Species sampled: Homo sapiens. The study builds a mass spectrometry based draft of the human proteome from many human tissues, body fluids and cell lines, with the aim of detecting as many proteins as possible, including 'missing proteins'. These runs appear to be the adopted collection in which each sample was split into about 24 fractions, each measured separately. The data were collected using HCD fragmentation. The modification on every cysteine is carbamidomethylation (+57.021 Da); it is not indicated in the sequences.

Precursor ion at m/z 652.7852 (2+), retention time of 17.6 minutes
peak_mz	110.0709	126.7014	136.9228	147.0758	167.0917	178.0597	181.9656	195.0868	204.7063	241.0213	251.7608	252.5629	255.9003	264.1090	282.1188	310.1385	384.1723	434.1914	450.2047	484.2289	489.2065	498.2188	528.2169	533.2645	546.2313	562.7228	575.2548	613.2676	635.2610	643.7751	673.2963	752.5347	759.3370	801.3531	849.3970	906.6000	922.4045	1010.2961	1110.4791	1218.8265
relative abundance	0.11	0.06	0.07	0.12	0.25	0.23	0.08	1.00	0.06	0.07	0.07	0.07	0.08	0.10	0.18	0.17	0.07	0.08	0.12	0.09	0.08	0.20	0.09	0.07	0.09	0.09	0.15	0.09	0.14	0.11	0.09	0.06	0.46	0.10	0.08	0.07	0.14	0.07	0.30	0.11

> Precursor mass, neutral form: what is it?
Taking the proton mass 1.00728 off the m/z and then multiplying by 2 gives 1303.556 Da.

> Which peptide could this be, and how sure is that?
GHSTYPSHQYQ
Confidence: 0.99
Could also be: nothing close

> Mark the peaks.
{"147.0758": "y1 +Q", "310.1385": "y2 +Y", "575.2548": "y4 +HQ", "759.3370": "y6 +PS", "922.4045": "y7 +Y", "1110.4791": "y9 +ST", "195.0868": "b2 +GH", "282.1188": "b3 +S", "546.2313": "b5 +TY", "434.1914": "b8(2+) +PSH", "498.2188": "b9(2+) +Q", "264.1090": "b3-18", "528.2169": "b5-18", "167.0917": "a2", "643.7751": "precursor-18(2+)", "450.2047": "int PSHQ", "489.2065": "int HSTY", "613.2676": "int PSHQY", "110.0709": "immonium H"}

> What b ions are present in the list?
b2, b3, b5, b8 and b9.

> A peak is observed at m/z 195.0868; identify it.
m/z 195.0868 represents b2, namely the first 2 residues (GH), charge 1+.

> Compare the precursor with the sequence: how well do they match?
From the calculated m/z, 652.7864, an error of -1.8 ppm follows.